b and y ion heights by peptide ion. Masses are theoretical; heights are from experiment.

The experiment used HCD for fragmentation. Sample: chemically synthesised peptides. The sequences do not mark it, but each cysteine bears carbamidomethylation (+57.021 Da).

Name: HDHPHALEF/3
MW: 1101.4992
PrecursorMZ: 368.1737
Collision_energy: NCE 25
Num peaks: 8
166.086 86 y1
253.093 10 b2
312.635 49 b5++
348.154 100 b6++
390.152 7 b3
404.696 40 b7++
624.264 5 b5
695.301 7 b6

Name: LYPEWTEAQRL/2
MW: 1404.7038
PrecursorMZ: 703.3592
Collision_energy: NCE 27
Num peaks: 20
132.102 1 y1
277.155 6 b2
288.203 1 y2
374.207 1 b3
416.262 1 y3
452.238 1 y7++
487.299 4 y4
503.250 1 b4
516.759 1 y8++
565.285 100 y9++
616.341 4 y5
637.812 1 b10++
646.817 6 y10++
689.329 1 b5
717.389 9 y6
790.377 1 b6
903.468 17 y7
1032.511 5 y8
1129.564 25 y9
1292.627 1 y10

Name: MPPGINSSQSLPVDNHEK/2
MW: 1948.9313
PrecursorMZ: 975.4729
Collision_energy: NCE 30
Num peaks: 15
229.101 16 b2
326.153 4 b3
413.214 4 y3
496.259 7 b5
527.257 17 y4
610.302 4 b6
838.405 52 y7
861.426 21 y16++
909.953 100 y17++
951.489 6 y8
1038.521 12 y9
1112.541 5 b11
1340.644 7 y12
1454.687 11 y13
1721.845 25 y16

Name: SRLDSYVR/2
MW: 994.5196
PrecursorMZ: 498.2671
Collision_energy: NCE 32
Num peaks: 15
175.119 100 y1
244.140 17 b2
274.187 6 y2
357.224 2 b3
361.677 3 b6++
411.211 2 b7++
437.251 5 y3
454.751 6 y7++
472.251 72 b4
524.283 90 y4
559.283 18 b5
639.310 38 y5
722.347 61 b6
752.394 63 y6
821.415 43 b7

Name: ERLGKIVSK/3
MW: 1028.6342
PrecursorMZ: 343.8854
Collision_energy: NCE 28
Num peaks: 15
147.113 38 y1
223.652 6 y4++
234.145 75 y2
286.151 16 b2
292.679 4 b5++
316.211 4 y6++
333.213 65 y3
349.221 22 b6++
398.756 8 b7++
399.235 5 b3
442.272 6 b8++
446.297 27 y4
456.257 29 b4
584.352 100 b5
697.436 11 b6

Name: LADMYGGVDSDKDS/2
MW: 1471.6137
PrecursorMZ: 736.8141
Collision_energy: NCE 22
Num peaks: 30
106.050 1 y1
185.128 31 b2
221.077 11 y2
300.155 48 b3
349.172 10 y3
431.196 21 b4
464.199 8 y4
521.720 1 y10++
551.231 16 y5
587.240 1 y11++
594.259 39 b5
626.779 3 b12++
644.754 20 y12++
651.281 9 b6
666.258 33 y6
680.272 11 y13++
684.293 63 b13++
708.302 4 b7
765.326 7 y7
807.371 17 b8
822.348 22 y8
879.369 100 y9
922.398 9 b9
1009.430 4 b10
1042.432 59 y10
1124.456 7 b11
1173.473 15 y11
1252.551 7 b12
1288.500 39 y12
1359.537 6 y13

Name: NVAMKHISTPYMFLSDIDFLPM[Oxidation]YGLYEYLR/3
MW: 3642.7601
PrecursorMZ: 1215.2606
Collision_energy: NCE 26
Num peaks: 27
175.119 4 y1
214.119 9 b2
285.156 8 b3
451.266 6 y3
580.309 7 y4
660.818 55 y10++
687.339 4 b12++
717.360 7 y11++
743.372 9 y5
760.873 12 b13++
794.434 8 b7
817.415 11 b14++
860.931 5 b15++
881.466 3 b8
913.478 14 y7
918.445 25 b16++
974.987 6 b17++
982.514 7 b9
1032.500 25 b18++
1076.541 12 y8
1106.034 15 b19++
1162.576 25 b20++
1320.629 100 y10
1373.670 6 b12
1433.713 14 y11
1580.782 7 y12
1695.809 9 y13

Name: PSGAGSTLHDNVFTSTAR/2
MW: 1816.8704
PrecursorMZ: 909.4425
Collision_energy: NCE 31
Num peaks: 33
175.119 29 y1
185.092 7 b2
242.114 17 b3
246.156 7 y2
313.151 17 b4
347.204 8 y3
370.172 10 b5
434.236 10 y4
457.204 8 b6
535.283 22 y5
558.252 6 b7
574.278 24 y10++
630.820 6 y11++
671.336 10 b8
681.344 7 y12++
682.352 36 y6
724.860 10 y13++
753.371 27 y14++
781.420 14 y7
788.889 19 y15++
808.395 23 b9
817.400 49 y16++
860.916 63 y17++
895.463 54 y8
923.422 19 b10
1010.490 72 y9
1037.465 8 b11
1136.533 13 b12
1147.549 100 y10
1260.633 36 y11
1361.681 30 y12
1448.713 12 y13
1505.734 20 y14

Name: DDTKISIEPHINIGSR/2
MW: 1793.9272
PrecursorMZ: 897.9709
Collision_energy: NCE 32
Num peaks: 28
175.119 8 y1
231.061 5 b2
319.172 7 y3
332.109 7 b3
432.257 5 y4
447.251 3 y8++
460.204 7 b4
511.773 2 y9++
546.299 12 y5
573.288 23 b5
611.831 4 y11++
659.383 7 y6
660.320 8 b6
668.373 3 y12++
732.420 5 y13++
773.404 2 b7
782.944 11 y14++
796.442 5 y7
840.457 3 y15++
893.495 100 y8
902.447 3 b8
1022.538 38 y9
1135.622 21 y10
1222.654 88 y11
1249.642 2 b11
1335.738 41 y12
1463.833 1 y13
1476.769 2 b13

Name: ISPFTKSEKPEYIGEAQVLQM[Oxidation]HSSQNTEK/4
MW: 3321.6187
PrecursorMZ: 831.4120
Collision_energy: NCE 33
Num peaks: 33
147.113 76 y1
201.123 94 b2
246.127 15 y4++
276.155 32 y2
298.176 19 b3
377.203 38 y3
465.717 22 y8++
491.246 36 y4
558.308 14 b10++
593.305 17 b16+++
619.305 20 y5
659.806 33 y11++
704.361 18 b12++
706.337 63 y6
709.341 32 y12++
769.030 19 y20+++
773.370 23 y13++
793.369 90 y7
798.407 24 b21+++
808.888 32 y14++
853.935 72 b15++
873.410 39 y15++
890.462 20 b8
901.921 97 y16++
926.452 39 y24+++
930.428 100 y8
953.483 16 b17++
958.463 42 y17++
1041.508 28 y27+++
1077.463 32 y9
1153.042 23 y20++
1205.521 24 y10
1318.606 39 y11

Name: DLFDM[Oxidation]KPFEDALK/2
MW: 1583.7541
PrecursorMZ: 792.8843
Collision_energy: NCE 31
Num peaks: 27
147.113 32 y1
229.118 34 b2
260.197 15 y2
331.234 16 y3
376.187 9 b3
446.261 11 y4
491.214 13 b4
547.781 14 y9++
570.258 1 b9++
575.304 6 y5
605.295 8 y10++
627.771 4 b10++
638.249 4 b5
678.829 21 y11++
722.372 6 y6
735.371 9 y12++
766.344 2 b6
819.425 100 y7
947.520 21 y8
1010.465 2 b8
1094.555 9 y9
1139.508 2 b9
1209.582 13 y10
1254.535 4 b10
1325.572 5 b11
1356.650 5 y11
1438.656 3 b12